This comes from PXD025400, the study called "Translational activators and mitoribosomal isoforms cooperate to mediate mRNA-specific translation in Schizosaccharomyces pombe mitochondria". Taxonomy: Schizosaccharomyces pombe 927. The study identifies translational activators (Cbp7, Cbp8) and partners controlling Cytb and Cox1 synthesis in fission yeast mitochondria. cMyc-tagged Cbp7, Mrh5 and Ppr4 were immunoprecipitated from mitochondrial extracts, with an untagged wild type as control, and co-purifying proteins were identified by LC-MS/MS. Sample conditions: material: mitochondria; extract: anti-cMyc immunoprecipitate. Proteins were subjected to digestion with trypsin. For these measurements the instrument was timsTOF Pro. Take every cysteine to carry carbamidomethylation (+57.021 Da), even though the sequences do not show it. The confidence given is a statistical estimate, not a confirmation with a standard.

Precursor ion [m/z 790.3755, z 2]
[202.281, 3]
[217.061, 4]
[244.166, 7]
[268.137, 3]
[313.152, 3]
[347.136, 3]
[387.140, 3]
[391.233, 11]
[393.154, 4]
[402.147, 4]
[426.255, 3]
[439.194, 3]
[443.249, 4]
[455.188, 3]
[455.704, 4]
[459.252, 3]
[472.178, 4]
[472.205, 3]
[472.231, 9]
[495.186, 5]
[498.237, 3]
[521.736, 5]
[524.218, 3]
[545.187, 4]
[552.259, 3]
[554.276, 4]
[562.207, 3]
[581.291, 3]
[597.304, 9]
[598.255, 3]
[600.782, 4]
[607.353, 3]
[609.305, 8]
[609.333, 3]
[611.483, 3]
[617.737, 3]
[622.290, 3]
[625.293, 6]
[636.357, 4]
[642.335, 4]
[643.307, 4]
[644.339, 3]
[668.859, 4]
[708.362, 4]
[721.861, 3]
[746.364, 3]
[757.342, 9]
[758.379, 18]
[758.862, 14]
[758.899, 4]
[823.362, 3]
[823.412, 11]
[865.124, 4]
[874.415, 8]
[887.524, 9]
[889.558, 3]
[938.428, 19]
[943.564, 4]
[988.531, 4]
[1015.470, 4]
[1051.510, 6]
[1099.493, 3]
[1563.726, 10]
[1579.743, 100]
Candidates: {"GDNNKIDDVAM(ox)FPK": "confident"}
Modified residues: oxidation on M11; Formula: C67H106N18O24S; Mass error: +1.0 ppm; Cleavages seen: 7 of 13; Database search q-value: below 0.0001; From protein: Signal peptidase complex catalytic subunit sec11 (sec11, O74323); Protein positions: 122-135; Organism: Schizosaccharomyces pombe; Measured neutral mass: 1578.736 Da; Residues whose order the peaks leave open: G1-K5, D8-V9, P13-K14
Labelled peaks:
244.166 y2
391.233 y3
609.305 y5
938.428 y8
1051.510 y9
757.342 b7
521.736 b10^2+
625.293 b6-NH3
758.379 precursor-CH4SO^2+
1579.743 precursor